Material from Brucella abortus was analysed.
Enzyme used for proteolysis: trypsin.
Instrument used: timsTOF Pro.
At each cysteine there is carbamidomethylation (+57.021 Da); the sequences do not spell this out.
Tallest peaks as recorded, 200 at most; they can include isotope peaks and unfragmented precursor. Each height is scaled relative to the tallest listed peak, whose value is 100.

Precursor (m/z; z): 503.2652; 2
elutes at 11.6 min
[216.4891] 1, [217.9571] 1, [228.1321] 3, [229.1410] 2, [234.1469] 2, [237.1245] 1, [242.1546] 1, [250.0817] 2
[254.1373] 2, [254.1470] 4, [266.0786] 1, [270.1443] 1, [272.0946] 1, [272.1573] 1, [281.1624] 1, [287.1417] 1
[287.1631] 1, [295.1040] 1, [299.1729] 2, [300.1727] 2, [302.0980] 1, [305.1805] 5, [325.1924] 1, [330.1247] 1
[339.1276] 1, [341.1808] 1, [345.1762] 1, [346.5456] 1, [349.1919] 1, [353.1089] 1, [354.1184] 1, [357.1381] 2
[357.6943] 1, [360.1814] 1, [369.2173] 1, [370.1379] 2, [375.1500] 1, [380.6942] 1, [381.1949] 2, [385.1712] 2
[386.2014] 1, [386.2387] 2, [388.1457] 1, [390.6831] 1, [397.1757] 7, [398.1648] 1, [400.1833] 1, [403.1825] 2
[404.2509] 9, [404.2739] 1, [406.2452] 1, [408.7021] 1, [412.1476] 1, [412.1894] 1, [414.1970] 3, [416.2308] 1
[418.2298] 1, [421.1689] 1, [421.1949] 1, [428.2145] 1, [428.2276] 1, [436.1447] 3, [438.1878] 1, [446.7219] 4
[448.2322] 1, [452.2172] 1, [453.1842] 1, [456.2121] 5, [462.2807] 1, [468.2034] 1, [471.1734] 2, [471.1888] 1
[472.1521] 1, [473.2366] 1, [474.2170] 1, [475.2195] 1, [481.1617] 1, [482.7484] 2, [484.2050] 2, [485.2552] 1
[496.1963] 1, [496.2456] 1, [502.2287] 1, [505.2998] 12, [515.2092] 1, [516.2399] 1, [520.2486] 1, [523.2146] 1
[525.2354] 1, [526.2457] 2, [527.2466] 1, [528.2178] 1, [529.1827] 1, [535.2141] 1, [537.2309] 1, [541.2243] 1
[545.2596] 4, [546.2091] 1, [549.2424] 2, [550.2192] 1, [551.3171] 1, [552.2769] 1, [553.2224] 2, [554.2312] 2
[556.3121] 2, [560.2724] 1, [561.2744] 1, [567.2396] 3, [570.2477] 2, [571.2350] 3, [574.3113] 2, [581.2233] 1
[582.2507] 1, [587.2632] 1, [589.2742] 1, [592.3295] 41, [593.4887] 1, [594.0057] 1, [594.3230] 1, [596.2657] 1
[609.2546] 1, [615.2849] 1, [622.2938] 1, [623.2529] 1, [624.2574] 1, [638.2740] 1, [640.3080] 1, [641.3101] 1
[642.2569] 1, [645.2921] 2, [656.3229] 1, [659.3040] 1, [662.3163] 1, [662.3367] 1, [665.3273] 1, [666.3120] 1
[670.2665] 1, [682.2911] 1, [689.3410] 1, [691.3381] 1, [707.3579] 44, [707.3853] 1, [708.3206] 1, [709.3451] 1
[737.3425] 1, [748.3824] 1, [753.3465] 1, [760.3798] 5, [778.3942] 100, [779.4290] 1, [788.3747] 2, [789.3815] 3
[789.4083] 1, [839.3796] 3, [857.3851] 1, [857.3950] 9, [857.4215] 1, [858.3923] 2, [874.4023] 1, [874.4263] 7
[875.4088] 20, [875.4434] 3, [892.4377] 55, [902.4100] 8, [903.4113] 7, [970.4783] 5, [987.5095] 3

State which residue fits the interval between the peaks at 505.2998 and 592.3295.
The distance between the peaks is 87.0297, which fits the residue mass of serine (S), 87.0320.

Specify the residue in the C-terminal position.
The residue is lysine (K).

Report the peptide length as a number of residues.
10 residues.

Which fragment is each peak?
778.39 = y8 | 892.44 = y9 | 707.36 = y7 | 592.33 = y6 | 875.41 = y9-NH3 | 505.30 = y5 | 404.25 = y4 | 397.18 = b4-NH3 | 874.43 = y9-H2O | 305.18 = y3 | 760.38 = y8-H2O | 446.72 = y9^2 | 228.13 = b2 | 414.20 = b4 | 484.21 = b5-NH3 | 574.31 = y6-H2O | 299.17 = b3 | 234.15 = y2 | 403.18 = internal-DSTV | 386.24 = y4-H2O | 375.15 = internal-ADST | 345.18 = y7-H2O^2 | 380.69 = y8-H2O^2 | 689.34 = y7-H2O | 386.20 = a4 | 388.15 = internal-NADS | 281.16 = b3-H2O

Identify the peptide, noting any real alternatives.
LNADSTVASK [99%]

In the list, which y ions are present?
y2, y3, y4, y5, y6, y7, y8 and y9.

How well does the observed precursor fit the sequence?
By calculation the m/z is 503.2642, which means an error of +2.0 ppm.

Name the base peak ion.
m/z: 778.3942 | Ion: y8 | Description: the last 8 residues (ADSTVASK), charge 1+